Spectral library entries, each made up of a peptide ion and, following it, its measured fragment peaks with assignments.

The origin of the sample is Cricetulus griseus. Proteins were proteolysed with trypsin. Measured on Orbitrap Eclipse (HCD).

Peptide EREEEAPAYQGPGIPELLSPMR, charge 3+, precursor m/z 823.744
942.510 | 100 (y8)
1077.360 | 21
912.408 | 20 (b8)
744.318 | 19 (b6)
1260.552 | 18 (b11)
1203.530 | 18 (b10)
1001.475 | 18
1148.543 | 16
1266.690 | 16 (y12)
1075.472 | 14 (b9)
1209.669 | 14 (y11)
471.758 | 13 (y8^2)
1190.445 | 12
630.780 | 9 (b11^2)
297.193 | 9
490.245 | 9 (y4)
472.730 | 8
1527.709 | 8 (b14)
716.414 | 8 (y6)
619.288 | 7
944.446 | 7
212.103 | 6 (GPG internal)
603.329 | 6 (y5)
1414.626 | 6 (b13)
605.338 | 5 (y11^2)
1279.583 | 5
459.257 | 5
539.184 | 5
707.817 | 5 (b13^2)
673.281 | 5 (b5)
1321.486 | 4
403.213 | 4 (y3)
764.359 | 4 (b14^2)
963.318 | 4
240.171 | 4
908.457 | 4
732.372 | 4
800.254 | 4
227.103 | 4 (PE internal)
818.072 | 4 (precursor-17^3)
How sure: high, 99%